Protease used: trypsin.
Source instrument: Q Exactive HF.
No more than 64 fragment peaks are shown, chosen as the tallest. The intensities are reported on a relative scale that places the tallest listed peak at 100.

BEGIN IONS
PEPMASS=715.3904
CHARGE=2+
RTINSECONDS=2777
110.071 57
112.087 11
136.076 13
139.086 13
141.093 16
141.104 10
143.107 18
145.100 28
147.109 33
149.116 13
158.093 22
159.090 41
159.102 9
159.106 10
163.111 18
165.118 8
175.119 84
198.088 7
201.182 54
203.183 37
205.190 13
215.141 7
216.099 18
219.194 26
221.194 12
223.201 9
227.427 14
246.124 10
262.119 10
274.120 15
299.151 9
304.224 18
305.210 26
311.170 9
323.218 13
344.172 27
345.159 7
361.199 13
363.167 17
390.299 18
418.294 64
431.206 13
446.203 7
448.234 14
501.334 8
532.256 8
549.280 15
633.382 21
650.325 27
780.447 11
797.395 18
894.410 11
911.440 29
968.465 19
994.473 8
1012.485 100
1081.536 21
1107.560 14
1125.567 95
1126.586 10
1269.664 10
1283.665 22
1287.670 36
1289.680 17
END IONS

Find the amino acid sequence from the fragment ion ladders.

The precursor at m/z 715.3904, charge 2+, has a neutral mass of 1428.766 Da.

y ions read from the C-terminal end; the starting point is water plus a proton (19.018):
y1 175.119: +156.101 = R
y2 361.199: +186.080 = W
y3 448.234: +87.035 = S
y4 549.280: +101.046 = T
y5 650.325: +101.045 = T
y6 797.395: +147.070 = F
y7 911.440: +114.045 = N
y8 1012.485: +101.045 = T
Last y ion to whole peptide (MH+): 417.29 = L/I with the terminal +304.21

The b series goes from the N-terminus, and its starting value is a proton (1.007):
b1 418.294: +417.287 = L/I with the terminal +304.21
b3 633.382: +215.088 = a mass that would fit N + T, or Q + S
b4 780.447: +147.065 = F

Spectrum assigned to (itraq8)-ITNFTTSWR (calc. 1428.767 Da). The steps do not tell L from I, so the letters chosen there are not shown by the ladders.

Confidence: 99%
Identified fragments:
* 175.119 = y(1)
* 361.199 = y(2)
* 448.234 = y(3)
* 549.280 = y(4)
* 650.325 = y(5)
* 797.395 = y(6)
* 911.440 = y(7)
* 1012.485 = y(8)
* 418.294 = b(1)
* 633.382 = b(3)
* 780.447 = b(4)
* 158.093 = y(1)-NH3
* 344.172 = y(2)-NH3
* 431.206 = y(3)-NH3
* 532.256 = y(4)-NH3
* 894.410 = y(7)-NH3
* 994.473 = y(8)-H2O
* 501.334 = b(2)-H2O
* 390.299 = a(1)
* 363.167 = int(TNF)
* 112.087 = R-NH3 immonium
* 159.090 = W immonium
* 305.210 = whole tag